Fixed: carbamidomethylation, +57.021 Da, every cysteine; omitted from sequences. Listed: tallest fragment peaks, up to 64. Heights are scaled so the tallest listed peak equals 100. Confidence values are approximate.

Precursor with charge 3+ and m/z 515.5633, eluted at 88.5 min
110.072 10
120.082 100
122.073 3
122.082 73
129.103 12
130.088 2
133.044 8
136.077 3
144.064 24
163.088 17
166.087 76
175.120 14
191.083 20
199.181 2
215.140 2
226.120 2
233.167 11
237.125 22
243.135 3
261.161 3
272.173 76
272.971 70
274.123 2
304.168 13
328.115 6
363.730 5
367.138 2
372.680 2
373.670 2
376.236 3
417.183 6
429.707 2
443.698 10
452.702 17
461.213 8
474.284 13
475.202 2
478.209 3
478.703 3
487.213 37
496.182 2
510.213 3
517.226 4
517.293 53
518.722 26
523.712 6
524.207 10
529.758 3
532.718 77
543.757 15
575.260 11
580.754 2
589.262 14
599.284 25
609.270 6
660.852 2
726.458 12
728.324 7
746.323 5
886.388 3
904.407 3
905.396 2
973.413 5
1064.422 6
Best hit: DNHEIHSACLMAF (high, 99%)
Modified residues: only the fixed ones; Molecular formula: C65H97N19O21S2; Calculated mass: 1543.6548 Da; Error: +8.6 ppm; Intensity explained: 40%; Bonds covered: 10 of 12; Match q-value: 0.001; Precursor neutral mass: 1543.668 Da; Order taken from the database: D1-H3
Interpreted peaks: 110.072 [immonium H] | 120.082 [immonium F] | 133.044 [immonium C(cam)] | 166.087 [y1] | 237.125 [y2] | 367.138 [b3] | 373.670 [b6++] | 417.183 [b7++] | 443.698 [b8-H2O++] | 452.702 [b8++] | 496.182 [b4] | 523.712 [b9-H2O++] | 524.207 [b9-NH3++] | 532.718 [b9++] | 580.754 [b10-NH3++] | 589.262 [b10++] | 609.270 [b5] | 728.324 [b6-H2O] | 746.323 [b6] | 886.388 [b8-H2O] | 904.407 [b8] | 1064.422 [b9]

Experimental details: Organisms in this study: Ixodes scapularis and Oryctolagus cuniculus. Peptides were generated by digestion with trypsin. The mass spectrometer used for acquisition was Q Exactive HF.